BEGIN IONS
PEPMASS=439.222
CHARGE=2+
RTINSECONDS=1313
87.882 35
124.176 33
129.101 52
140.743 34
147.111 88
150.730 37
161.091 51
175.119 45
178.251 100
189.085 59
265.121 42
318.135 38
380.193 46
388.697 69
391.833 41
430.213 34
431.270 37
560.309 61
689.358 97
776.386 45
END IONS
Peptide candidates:
1. TSEEQRK, secure, 99%
Mods: none; Explained intensity: 60%; Backbone bonds with an ion: 5 of 6; Measured neutral mass: 876.429 Da; Order not fixed by the main ion series: Q5-R6
Peak labels:
- 129.101: y1-18
- 147.111: y1
- 161.091: a2
- 189.085: b2
- 318.135: b3
- 388.697: y6^2+
- 430.213: parent-18^2+
- 431.270: y3
- 560.309: y4
- 689.358: y5
- 776.386: y6

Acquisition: Proteolysis: trypsin. Fragmentation method: HCD.